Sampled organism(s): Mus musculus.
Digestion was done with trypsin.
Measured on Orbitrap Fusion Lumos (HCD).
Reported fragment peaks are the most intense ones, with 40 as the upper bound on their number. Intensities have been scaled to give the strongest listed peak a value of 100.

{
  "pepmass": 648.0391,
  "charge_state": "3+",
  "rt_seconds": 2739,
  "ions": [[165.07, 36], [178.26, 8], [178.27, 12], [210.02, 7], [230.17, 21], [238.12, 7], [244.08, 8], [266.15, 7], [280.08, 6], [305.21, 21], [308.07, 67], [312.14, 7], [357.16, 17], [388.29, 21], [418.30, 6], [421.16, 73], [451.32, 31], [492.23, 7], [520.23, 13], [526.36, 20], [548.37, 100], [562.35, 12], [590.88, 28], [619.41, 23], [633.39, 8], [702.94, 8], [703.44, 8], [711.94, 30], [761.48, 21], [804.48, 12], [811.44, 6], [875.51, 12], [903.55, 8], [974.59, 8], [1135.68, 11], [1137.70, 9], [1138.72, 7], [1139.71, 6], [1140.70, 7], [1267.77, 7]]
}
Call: M(+15.99)C(+57.02)LVEIEK(+304.21)APK(+304.21)
Probability: 0.99
Precursor mass error: +1.6 ppm | Backbone bonds with an ion: 8 of 10 | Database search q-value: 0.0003 | Source protein: NADH-ubiquinone oxidoreductase 75 kDa subunit, mitochondrial (Ndufs1, Q91VD9) | Protein positions: 77-87 | Residues whose order the peaks leave open: M1-C2, E5-I6
Assignments: y1 at 451.32; y2 at 548.37; y3 at 619.41; y4 2+ at 526.36; y5 2+ at 590.88; y7 2+ at 711.94; y8 2+ at 761.48; b2 at 308.07; b3 at 421.16; b4 at 520.23; y7-H2O 2+ at 702.94; b2-CH4SO at 244.08; b3-CH4SO at 357.16; a2 at 280.08; a4 at 492.23; internal-EK(+304.21) at 562.35; internal-EK(+304.21)A at 633.39; internal-EIEK(+304.21) at 804.48; whole tag at 305.21; y7-H2O 2+ isotope at 703.44